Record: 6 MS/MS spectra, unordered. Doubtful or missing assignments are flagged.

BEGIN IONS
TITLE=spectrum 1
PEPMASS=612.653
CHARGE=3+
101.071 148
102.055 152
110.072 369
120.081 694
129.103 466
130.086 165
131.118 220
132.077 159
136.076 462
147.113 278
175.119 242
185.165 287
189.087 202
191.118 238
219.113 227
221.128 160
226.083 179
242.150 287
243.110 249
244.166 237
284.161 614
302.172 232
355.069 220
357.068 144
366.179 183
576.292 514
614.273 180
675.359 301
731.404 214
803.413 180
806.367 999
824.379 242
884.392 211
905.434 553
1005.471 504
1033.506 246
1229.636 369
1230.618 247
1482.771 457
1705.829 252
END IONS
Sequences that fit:
#1 LQVEHPVTEQVC[Propionamide]QVR: favoured
Peak identities: y4 at 576.292 | Imm-H at 110.072 | y10 at 1229.636 | y5 at 675.359 | b2 at 242.150 | y14-NH3 at 1705.829 | y8 at 1033.506 | y1 at 175.119 | VEH internal at 366.179 | y6 at 803.413 | Imm-E at 102.055 | Imm-Q at 101.071

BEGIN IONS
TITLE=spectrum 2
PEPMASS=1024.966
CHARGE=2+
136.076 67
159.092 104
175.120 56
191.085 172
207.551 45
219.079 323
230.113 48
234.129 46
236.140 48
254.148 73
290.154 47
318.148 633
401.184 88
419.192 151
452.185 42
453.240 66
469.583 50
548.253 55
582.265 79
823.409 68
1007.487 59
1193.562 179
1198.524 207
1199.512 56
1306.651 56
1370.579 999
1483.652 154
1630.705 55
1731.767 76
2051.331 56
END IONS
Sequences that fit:
#1 M[Oxidation]AVTFIGN[Deamidated]NTC[Carbamidomethyl]IQEMFR: probable
#2 M[Oxidation]AVTFIGNN[Deamidated]TC[Carbamidomethyl]IQEMFR: outside chance
The fragments leave the site open.
Peak identities (first sequence): y11 at 1370.579 | b3 at 318.148 | b2 at 219.079 | y9 at 1198.524 | a2 at 191.085 | y12 at 1483.652 | b4 at 419.192 | b4-H2O at 401.184 | y4 at 582.265 | y14 at 1731.767 | b3-CH4SO at 254.148 | y6 at 823.409 | y1 at 175.120 | b5-H2O at 548.253 | y13 at 1630.705 | a3 at 290.154

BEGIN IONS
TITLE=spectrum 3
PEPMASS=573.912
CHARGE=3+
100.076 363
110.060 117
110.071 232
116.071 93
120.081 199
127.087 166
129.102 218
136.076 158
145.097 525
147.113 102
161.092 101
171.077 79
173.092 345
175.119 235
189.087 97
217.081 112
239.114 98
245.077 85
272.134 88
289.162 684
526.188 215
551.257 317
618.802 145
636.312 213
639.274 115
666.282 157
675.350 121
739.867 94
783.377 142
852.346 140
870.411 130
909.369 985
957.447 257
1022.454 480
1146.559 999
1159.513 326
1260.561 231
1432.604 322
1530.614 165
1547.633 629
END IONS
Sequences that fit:
#1 ATN[Deamidated]GDTHLGGEDFDNR: probable
Peak identities: y8 at 909.369 | y2 at 289.162 | y14 at 1547.633 | a2 at 145.097 | y9 at 1022.454 | b2 at 173.092 | y10 at 1159.513 | y13 at 1432.604 | y4 at 551.257 | y1 at 175.119 | Imm-H at 110.071 | y11 at 1260.561 | Imm-F at 120.081 | y14-NH3 at 1530.614 | y5 at 666.282 | y7 at 852.346 | TN[Deamidated] internal at 217.081 | TH internal at 239.114 | TN[Deamidated]-CO internal at 189.087 | y2-NH3 at 272.134 | ED internal at 245.077

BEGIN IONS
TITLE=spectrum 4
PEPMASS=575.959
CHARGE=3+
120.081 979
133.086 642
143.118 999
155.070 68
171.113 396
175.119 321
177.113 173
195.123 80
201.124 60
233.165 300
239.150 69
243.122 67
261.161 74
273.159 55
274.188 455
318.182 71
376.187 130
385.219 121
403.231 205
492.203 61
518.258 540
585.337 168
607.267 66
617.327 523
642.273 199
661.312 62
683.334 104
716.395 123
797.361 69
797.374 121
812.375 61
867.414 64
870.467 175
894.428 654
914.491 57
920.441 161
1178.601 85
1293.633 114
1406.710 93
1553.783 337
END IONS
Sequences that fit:
#1 AVFLDLEPTVVDEVR + an aluminium ion in place of three protons (+23.958 Da) (site open): probable
Peak identities: a2 at 143.118 | Imm-F at 120.081 | y4 at 518.258 | y5 at 617.327 | y2 at 274.188 | b2 at 171.113 | y1 at 175.119 | FL-CO internal at 233.165 | y3 at 403.231 | FLD internal at 376.187 | y6 at 716.395 | y3-H2O at 385.219 | FL internal at 261.161 | b3 at 318.182 | b7 at 812.375 | TV internal at 201.124 | y8 at 914.491

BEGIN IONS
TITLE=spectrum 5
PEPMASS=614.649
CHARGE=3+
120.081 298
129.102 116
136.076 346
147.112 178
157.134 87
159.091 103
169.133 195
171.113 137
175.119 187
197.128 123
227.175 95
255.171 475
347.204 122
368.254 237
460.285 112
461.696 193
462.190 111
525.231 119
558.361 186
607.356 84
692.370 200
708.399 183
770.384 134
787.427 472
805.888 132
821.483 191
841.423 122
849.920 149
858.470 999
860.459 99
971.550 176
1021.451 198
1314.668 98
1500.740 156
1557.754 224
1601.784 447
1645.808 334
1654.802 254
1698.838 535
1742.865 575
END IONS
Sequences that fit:
#1 VPTADVSVVDLTFIATR + a calcium ion in place of two protons (+37.947 Da) (site open): probable
Peak identities: y16 at 1742.865 | y15 at 1645.808 | Imm-F at 120.081 | b10 at 1021.451 | a2 at 169.133 | y7 at 821.483 | y1 at 175.119 | y6 at 708.399 | b2 at 197.128 | y3 at 347.204 | y4 at 460.285 | y5 at 607.356

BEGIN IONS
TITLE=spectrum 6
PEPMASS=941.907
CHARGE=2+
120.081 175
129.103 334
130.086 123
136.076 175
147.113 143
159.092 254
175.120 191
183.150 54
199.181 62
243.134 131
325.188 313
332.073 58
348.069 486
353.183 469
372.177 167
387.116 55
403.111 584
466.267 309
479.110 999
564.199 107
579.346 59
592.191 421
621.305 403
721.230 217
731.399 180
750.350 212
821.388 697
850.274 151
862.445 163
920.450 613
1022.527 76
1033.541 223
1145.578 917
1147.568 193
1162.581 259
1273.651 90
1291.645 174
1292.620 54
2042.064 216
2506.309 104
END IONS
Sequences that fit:
#1 C[Pyro-carbamidomethyl]MGM[Oxidation]LEEIVAEGC[Carbamidomethyl]SAVK: uncertain
#2 C[Pyro-carbamidomethyl]M[Oxidation]GMLEEIVAEGC[Carbamidomethyl]SAVK: outside chance
The fragments leave the site open.
Peak identities (first sequence): b4 at 479.110 | y8 at 821.388 | y9 at 920.450 | b5 at 592.191 | y6 at 621.305 | y1-H2O at 129.103 | y11 at 1162.581 | y10 at 1033.541 | b6 at 721.230 | y7 at 750.350 | y12 at 1291.645 | LEE internal at 372.177 | b7 at 850.274 | y1 at 147.113 | LE internal at 243.134 | y1-NH3 at 130.086 | a5 at 564.199 | b3 at 332.073

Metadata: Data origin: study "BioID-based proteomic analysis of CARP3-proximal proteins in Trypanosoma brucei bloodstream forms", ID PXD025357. Material from Trypanosoma brucei was analysed. The study asks which proteins lie close to the flagellar tip protein CARP3, which is needed for social motility and tsetse fly salivary gland colonization in Trypanosoma brucei. The protease here was trypsin. Spectrometer: Q Exactive. Fragment m/z values are singly charged equivalents where a charge could be assigned, and as recorded otherwise.